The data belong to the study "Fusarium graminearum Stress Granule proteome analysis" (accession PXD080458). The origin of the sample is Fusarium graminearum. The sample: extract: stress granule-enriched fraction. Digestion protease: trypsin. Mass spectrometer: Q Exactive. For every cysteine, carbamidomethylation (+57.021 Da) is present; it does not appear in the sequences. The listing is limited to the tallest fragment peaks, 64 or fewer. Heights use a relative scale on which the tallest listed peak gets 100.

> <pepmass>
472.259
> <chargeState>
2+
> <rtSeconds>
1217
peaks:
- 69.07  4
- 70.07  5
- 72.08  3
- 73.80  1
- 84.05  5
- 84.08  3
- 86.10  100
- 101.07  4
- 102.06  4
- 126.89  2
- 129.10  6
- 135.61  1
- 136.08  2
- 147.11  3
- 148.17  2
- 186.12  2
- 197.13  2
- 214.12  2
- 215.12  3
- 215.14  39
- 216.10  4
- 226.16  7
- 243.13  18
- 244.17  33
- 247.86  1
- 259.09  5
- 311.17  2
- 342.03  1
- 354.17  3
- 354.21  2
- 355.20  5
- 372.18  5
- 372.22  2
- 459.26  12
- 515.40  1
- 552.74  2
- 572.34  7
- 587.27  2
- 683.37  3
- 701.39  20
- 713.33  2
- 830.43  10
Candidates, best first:
- IEEISQPK (almost certain)
Mods: none
Chemical formula: C41H70N10O15
Matched intensity: 89%
Bonds covered: 7 of 7
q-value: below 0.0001
Source protein: 60S ribosomal protein L6 (FUG_LOCUS257870, A0A2H3GA00)
Order taken from the database: none
Fragment ions: y1 = 147.11 | y2 = 244.17 | y3 = 372.22 | y4 = 459.26 | y5 = 572.34 | y6 = 701.39 | y7 = 830.43 | b2 = 243.13 | b3 = 372.18 | y1-H2O = 129.10 | y2-H2O = 226.16 | y3-H2O = 354.21 | y3-NH3 = 355.20 | y6-H2O = 683.37 | b3-H2O = 354.17 | a2 = 215.14 | int SQ = 216.10 | int EE = 259.09 | imm. P = 70.07 | imm. E-H2O = 84.05 | imm. K-NH3 = 84.08 | imm. L/I = 86.10 | imm. Q = 101.07 | imm. E = 102.06